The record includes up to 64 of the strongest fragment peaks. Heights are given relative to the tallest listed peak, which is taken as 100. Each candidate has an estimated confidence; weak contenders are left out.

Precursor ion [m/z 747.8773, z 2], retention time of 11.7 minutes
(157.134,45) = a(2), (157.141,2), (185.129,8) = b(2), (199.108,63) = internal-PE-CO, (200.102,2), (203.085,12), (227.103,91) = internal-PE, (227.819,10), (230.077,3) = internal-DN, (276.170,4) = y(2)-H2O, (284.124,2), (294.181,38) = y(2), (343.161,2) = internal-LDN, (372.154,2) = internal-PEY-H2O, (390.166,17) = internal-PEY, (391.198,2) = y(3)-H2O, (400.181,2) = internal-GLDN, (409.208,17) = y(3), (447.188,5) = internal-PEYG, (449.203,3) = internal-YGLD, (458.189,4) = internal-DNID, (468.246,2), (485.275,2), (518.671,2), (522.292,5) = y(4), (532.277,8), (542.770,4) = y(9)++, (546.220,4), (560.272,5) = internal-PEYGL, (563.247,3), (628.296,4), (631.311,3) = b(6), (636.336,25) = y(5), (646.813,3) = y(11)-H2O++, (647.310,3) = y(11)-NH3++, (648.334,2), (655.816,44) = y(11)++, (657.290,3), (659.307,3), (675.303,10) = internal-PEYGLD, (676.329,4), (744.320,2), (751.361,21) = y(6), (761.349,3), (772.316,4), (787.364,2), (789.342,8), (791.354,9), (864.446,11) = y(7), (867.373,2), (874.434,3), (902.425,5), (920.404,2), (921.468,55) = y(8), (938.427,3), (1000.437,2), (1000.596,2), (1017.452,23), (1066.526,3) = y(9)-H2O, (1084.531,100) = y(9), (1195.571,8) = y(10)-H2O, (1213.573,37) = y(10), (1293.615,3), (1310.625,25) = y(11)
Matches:
1. AIPEYGLDNIDFK [near certain, 99%]
Calculated monoisotopic mass: 1493.7402 Da
Share of listed intensity explained: 83%
Bond coverage: 10 of 12
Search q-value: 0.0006
Observed mass: 1493.740 Da

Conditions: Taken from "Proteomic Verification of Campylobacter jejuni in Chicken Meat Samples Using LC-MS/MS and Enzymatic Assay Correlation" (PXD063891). Sample details: material: bacterial colonies isolated from retail chicken meat; medium: selective agar, microaerobic, 37 °C; extract: whole-cell lysate, in-gel trypsin digest. Proteolytic enzyme: trypsin. Run on Orbitrap Exploris 240.